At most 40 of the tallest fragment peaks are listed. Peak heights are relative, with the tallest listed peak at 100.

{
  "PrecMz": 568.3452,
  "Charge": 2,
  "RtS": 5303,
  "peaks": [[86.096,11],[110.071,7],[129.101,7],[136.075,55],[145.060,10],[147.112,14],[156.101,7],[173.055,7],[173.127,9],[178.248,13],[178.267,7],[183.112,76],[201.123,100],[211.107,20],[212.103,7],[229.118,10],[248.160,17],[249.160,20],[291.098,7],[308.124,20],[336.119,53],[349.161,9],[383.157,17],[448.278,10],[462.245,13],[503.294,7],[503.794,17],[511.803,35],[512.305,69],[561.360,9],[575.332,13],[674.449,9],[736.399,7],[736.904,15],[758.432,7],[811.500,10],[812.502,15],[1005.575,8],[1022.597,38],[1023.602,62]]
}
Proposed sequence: IPNHLISLTK, 0.99
Calculated mass: 1134.6761 Da | Error: -0.2 ppm | Bonds covered: 7 of 9 | Peptide ends: one end was not made by the enzyme | Stretches of unproven order: P2-N3, S7-L8
Fragment matches: 86.096 [imm. L/I]; 110.071 [imm. H]; 129.101 [y1-H2O]; 147.112 [y1]; 248.160 [y2]; 349.161 [internal-PNH]; 448.278 [y4]; 462.245 [b4]; 503.294 [y9-NH3^2+]; 511.803 [y9^2+]; 561.360 [y5]; 575.332 [b5]; 674.449 [y6]; 758.432 [b7-NH3]; 811.500 [y7]; 1005.575 [y9-NH3]; 1022.597 [y9]

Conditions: Digestion: trypsin. Ions fragmented via HCD.